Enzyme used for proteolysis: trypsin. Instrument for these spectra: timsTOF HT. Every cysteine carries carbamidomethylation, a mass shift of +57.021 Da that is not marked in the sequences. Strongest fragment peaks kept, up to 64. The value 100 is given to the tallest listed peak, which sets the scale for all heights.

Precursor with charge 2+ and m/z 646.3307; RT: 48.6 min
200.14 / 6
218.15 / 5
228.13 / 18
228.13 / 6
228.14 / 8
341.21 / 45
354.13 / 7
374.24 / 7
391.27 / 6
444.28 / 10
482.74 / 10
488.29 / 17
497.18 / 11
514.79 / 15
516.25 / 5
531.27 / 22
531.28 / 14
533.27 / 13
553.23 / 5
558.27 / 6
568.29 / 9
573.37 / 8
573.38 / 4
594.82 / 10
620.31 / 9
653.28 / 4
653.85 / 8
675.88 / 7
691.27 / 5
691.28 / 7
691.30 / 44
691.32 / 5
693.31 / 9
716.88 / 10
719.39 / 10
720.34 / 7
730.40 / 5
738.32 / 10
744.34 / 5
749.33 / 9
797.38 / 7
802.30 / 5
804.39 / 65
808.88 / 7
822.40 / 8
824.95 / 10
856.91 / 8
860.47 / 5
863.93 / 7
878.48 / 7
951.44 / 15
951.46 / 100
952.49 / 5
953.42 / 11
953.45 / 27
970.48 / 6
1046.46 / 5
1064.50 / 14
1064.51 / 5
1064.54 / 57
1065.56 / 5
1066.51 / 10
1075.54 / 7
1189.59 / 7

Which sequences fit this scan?
NIIFICPVCR
Match confidence: almost certain

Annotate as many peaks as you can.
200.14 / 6 [a2]
218.15 / 5 [n/a]
228.13 / 18 [n/a]
228.13 / 6 [b2]
228.14 / 8 [n/a]
341.21 / 45 [b3]
354.13 / 7 [n/a]
374.24 / 7 [int IIF]
391.27 / 6 [n/a]
444.28 / 10 [n/a]
482.74 / 10 [n/a]
488.29 / 17 [b4]
497.18 / 11 [n/a]
514.79 / 15 [n/a]
516.25 / 5 [n/a]
531.27 / 22 [y4]
531.28 / 14 [n/a]
533.27 / 13 [n/a]
553.23 / 5 [n/a]
558.27 / 6 [n/a]
568.29 / 9 [n/a]
573.37 / 8 [n/a]
573.38 / 4 [n/a]
594.82 / 10 [n/a]
620.31 / 9 [n/a]
653.28 / 4 [n/a]
653.85 / 8 [n/a]
675.88 / 7 [n/a]
691.27 / 5 [n/a]
691.28 / 7 [n/a]
691.30 / 44 [y5]
691.32 / 5 [n/a]
693.31 / 9 [n/a]
716.88 / 10 [n/a]
719.39 / 10 [n/a]
720.34 / 7 [n/a]
730.40 / 5 [n/a]
738.32 / 10 [n/a]
744.34 / 5 [n/a]
749.33 / 9 [n/a]
797.38 / 7 [n/a]
802.30 / 5 [n/a]
804.39 / 65 [y6]
808.88 / 7 [n/a]
822.40 / 8 [n/a]
824.95 / 10 [n/a]
856.91 / 8 [n/a]
860.47 / 5 [n/a]
863.93 / 7 [n/a]
878.48 / 7 [n/a]
951.44 / 15 [n/a]
951.46 / 100 [y7]
952.49 / 5 [n/a]
953.42 / 11 [n/a]
953.45 / 27 [n/a]
970.48 / 6 [n/a]
1046.46 / 5 [n/a]
1064.50 / 14 [n/a]
1064.51 / 5 [n/a]
1064.54 / 57 [y8]
1065.56 / 5 [n/a]
1066.51 / 10 [n/a]
1075.54 / 7 [n/a]
1189.59 / 7 [n/a]

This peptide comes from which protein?
Uncharacterized protein (NEF87_000763, A0ABY6HME9), residues 9 to 18.